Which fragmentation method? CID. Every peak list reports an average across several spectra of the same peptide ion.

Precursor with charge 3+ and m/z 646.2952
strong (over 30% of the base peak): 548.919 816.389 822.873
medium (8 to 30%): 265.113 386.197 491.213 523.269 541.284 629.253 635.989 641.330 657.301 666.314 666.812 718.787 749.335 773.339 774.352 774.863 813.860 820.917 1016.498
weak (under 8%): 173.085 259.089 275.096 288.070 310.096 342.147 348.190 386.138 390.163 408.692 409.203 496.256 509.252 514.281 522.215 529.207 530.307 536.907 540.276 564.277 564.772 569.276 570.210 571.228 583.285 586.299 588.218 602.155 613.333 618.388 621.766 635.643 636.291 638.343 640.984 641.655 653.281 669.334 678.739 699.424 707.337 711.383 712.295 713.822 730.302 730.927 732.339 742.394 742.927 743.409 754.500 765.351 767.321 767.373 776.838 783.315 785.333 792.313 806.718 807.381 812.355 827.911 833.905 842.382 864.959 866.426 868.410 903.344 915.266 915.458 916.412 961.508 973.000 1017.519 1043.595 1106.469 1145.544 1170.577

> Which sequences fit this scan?
1. EYPSEWETVFEHLDR 99%

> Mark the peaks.
a2	265.113
b2-H2O	275.096
int TVF	348.190
y3-NH3	386.197
b3	390.163
y6^2	408.692
y4-NH3	523.269
y4	540.276
y13^3	548.919
y9-H2O^2	564.277
y9-NH3^2	564.772
b5-H2O	588.218
int PSEWE	629.253
y10-H2O^2	657.301
y10^2	666.314
y10^2 iso1	666.812
y5	669.334
int PSEWET	730.302
y12-H2O^2	765.351
y12^2	774.352
y12^2 iso1	774.863
b6	792.313
y13-H2O^2	813.860
y6	816.389
y13^2	822.873
b7-H2O	903.344
y7	915.458
y8	1016.498
y9	1145.544